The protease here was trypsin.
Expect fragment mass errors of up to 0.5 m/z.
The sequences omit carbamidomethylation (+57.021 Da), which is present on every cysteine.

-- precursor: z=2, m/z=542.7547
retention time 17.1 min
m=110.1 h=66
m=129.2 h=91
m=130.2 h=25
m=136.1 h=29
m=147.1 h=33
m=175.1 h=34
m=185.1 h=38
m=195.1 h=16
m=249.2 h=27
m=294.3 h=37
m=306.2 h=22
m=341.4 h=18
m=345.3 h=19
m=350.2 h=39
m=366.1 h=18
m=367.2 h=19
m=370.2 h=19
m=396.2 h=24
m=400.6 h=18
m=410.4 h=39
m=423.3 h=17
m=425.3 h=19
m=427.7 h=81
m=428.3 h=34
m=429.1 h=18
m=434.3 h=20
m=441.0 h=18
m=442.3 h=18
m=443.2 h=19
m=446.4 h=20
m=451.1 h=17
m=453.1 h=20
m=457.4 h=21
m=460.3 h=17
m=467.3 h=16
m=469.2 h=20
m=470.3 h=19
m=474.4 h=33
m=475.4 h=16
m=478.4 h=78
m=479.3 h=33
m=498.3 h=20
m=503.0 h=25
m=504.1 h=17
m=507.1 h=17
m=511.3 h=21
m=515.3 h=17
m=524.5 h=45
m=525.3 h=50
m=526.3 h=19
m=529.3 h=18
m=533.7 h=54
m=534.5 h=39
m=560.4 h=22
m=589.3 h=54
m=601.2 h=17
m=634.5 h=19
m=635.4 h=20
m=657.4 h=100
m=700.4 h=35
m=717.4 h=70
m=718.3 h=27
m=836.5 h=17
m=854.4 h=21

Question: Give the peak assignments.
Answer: [(175.1, "y1"), (345.3, "y3"), (474.4, "y4"), (589.3, "y5"), (717.4, "y6"), (854.4, "y7"), (350.2, "b3-H2O"), (427.7, "y7²⁺ or b7²⁺"), (836.5, "y7-H2O or b7-NH3"), (533.7, "prec-H2O²⁺"), (110.1, "immonium H"), (718.3, "y6 isotope")]

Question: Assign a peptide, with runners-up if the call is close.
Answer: ETHQDELGR [near certain]